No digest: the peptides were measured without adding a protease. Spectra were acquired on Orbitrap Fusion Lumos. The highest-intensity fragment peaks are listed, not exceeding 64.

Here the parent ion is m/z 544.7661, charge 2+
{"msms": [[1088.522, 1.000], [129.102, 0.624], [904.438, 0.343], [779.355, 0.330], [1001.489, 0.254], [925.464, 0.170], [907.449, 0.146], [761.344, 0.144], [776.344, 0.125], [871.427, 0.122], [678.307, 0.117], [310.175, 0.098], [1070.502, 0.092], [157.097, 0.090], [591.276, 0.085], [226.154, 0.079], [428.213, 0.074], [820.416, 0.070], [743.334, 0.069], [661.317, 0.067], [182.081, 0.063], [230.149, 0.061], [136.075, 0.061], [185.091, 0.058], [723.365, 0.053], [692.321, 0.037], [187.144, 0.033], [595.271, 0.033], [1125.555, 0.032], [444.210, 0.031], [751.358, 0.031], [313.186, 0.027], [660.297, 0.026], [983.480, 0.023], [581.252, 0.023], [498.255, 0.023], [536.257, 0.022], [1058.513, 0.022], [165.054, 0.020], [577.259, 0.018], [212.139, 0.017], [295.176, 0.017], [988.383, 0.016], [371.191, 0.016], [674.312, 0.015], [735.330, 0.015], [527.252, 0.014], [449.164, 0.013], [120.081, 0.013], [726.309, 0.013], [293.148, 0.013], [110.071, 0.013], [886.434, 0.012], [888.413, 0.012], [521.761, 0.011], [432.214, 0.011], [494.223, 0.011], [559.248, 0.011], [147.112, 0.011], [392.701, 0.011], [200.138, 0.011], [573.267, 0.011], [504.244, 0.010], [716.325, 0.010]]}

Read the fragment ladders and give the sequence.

Since the precursor at m/z 544.7661 has charge 2+, its neutral mass is 1087.518 Da.

y ladder (C-terminus first), start = water + proton (19.018):
y1 182.081: +163.063 = Y
y2 310.175: +128.094 = K
y4 498.255: +188.080 = a mass that would fit G + M, or S + T
y5 661.317: +163.062 = Y
y6 776.344: +115.027 = D
y7 904.438: +128.094 = K
y8 1001.489: +97.051 = P
Last y ion to MH+: 87.04 = S

b ladder, read from the N-terminal end, beginning with a proton (1.007):
b2 185.091: +184.084 = a mass that would fit P + S
b3 313.186: +128.095 = K
b4 428.213: +115.027 = D
b5 591.276: +163.063 = Y
b6 678.307: +87.031 = S
b7 779.355: +101.048 = T
b8 907.449: +128.094 = K
Step from the final b ion to the whole peptide (MH+ - H2O): 163.07 = Y

Peptide: SPKDYSTKY | calculated mass: 1087.519 Da.

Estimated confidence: secure
Peaks accounted for: {"immonium Y": 136.075, "a2+": 157.097, "y1+": 182.081, "b2+": 185.091, "int. TK-H2O": 212.139, "int. PK": 226.154, "int. TK": 230.149, "y2-NH3+": 293.148, "b3-H2O+": 295.176, "y2+": 310.175, "b3+": 313.186, "b4+": 428.213, "y7-NH3++": 444.210, "int. KDYS": 494.223, "y4+": 498.255, "int. PKDY": 504.244, "precursor-NH3++": 536.257, "b5-H2O+": 573.267, "b5+": 591.276, "b6-H2O+": 660.297, "y5+": 661.317, "b6+": 678.307, "int. PKDYST": 692.321, "a7+": 751.358, "b7-H2O+": 761.344, "y6+": 776.344, "b7+": 779.355, "y7-H2O+": 886.434, "y7+": 904.438, "b8+": 907.449, "y8-H2O+": 983.480, "y8+": 1001.489, "precursor+": 1088.522}